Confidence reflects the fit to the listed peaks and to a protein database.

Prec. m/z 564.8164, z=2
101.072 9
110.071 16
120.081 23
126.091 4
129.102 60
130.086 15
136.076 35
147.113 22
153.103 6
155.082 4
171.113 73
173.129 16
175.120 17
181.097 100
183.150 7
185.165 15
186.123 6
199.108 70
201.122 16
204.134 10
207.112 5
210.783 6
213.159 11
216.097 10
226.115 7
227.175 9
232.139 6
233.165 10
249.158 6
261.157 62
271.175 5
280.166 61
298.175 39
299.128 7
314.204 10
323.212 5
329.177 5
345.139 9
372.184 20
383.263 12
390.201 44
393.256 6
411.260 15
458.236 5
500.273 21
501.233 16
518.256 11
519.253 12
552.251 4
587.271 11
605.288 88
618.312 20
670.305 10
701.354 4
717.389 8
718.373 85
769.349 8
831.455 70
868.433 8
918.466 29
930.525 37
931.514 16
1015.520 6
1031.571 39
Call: PTVIISQEGGK [0.99]
Modifications: none
Mass error: -0.3 ppm
Bonds covered: 10 of 10
Protein match: Fatty acid-binding protein, brain (Fabp7, P55051)
Position in protein: 39-49
Organism: Rattus norvegicus
Observed mass: 1127.618 Da
Residues whose order the peaks leave open: none
Assigned peaks:
imm(Q): 101.072
y1-H2O: 129.102
y1-NH3: 130.086
y1: 147.113
a2: 171.113
int(TV-CO): 173.129
b2-H2O: 181.097
int(VI-CO): 185.165
y2-H2O: 186.123
b2: 199.108
int(TV): 201.122
y2: 204.134
int(VI): 213.159
int(SQ): 216.097
int(II): 227.175
y3: 261.157
b3-H2O: 280.166
b3: 298.175
int(SQE): 345.139
y4-H2O: 372.184
a4: 383.263
y4: 390.201
b4: 411.260
y5-NH3: 501.233
y5: 518.256
y6: 605.288
y7: 718.373
y8: 831.455
y9: 930.525
y10: 1031.571

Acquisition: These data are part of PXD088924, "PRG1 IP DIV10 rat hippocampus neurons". The sample comes from Rattus norvegicus. Sample details: material: primary hippocampal neurons, immunoprecipitate; time: 10 days in vitro. The digest was prepared with trypsin. For these measurements the instrument was Q Exactive HF-X. Multiply charged fragments may be listed at their singly charged m/z, since the data were charge-deconvoluted.